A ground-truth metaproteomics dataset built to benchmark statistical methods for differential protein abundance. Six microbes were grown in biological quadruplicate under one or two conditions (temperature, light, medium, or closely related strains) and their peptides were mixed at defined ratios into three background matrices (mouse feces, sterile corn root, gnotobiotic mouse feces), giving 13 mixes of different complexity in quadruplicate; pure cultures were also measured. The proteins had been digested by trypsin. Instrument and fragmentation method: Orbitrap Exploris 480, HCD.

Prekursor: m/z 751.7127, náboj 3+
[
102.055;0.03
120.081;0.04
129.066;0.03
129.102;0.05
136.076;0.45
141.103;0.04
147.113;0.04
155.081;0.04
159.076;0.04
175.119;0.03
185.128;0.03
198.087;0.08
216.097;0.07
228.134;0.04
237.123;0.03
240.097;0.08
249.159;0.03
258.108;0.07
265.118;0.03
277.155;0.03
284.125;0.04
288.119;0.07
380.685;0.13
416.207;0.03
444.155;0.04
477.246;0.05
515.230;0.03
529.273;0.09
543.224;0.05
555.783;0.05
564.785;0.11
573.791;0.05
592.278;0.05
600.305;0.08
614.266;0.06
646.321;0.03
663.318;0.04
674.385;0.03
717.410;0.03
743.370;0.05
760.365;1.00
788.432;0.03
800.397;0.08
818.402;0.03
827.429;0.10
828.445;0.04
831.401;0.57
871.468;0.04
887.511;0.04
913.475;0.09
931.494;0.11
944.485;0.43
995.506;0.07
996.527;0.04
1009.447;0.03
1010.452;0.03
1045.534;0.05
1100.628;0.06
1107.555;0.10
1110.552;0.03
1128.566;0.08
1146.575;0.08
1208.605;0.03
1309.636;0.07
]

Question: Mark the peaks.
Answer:
ion	m/z
y1 +K	147.113
y4 +C[Carbamidomethyl]VA	477.246
y5 +D	592.278
y6 +A	663.318
y7 +P	760.365
y7 2+	380.685
y8 +A	831.401
y8 2+	416.207
y9 +L	944.485
y10 +Y	1107.555
y11 +T	1208.605
b2 +EQ	258.108
b7	818.402
b8 +I	931.494
b9 +N	1045.534
b10 +T	1146.575
b10 2+	573.791
b11 +Y	1309.636
y1-H2O	129.102
b2-H2O	240.097
b6-H2O	743.370
b7-H2O	800.397
b8-H2O	913.475
b10-H2O	1128.566
b10-H2O 2+	564.785
b11-H2O 2+	646.321
a1	102.055
LA internal	185.128
NT-H2O internal	198.087
NT internal	216.097
IN internal	228.134
TY-CO internal	237.123
YL-CO internal	249.159
TY internal	265.118
YL internal	277.155
PAD internal	284.125
PADC[Carbamidomethyl] internal	444.155
PADC[Carbamidomethyl]V internal	543.224
immonium F	120.081
immonium Y	136.076

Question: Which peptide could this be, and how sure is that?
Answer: EQFKDLGINTYLAPADC[Carbamidomethyl]VAK
Posterior probability: 99%

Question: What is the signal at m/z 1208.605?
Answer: Peak at m/z 1208.605, assigned y11: the last 11 residues (TYLAPADCVAK), charge 1+.

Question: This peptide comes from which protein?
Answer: Cationic solute-binding component of ABC transporter (RL3052, Q1MET5, Rhizobium johnstonii), residues 127 to 146 (shared; other genes: 9).

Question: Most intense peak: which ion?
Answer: m/z 760.365 is assigned as y7, that is, the last 7 residues (PADCVAK), charge 1+.

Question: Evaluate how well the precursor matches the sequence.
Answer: Computed m/z 751.7122, giving +0.7 ppm error.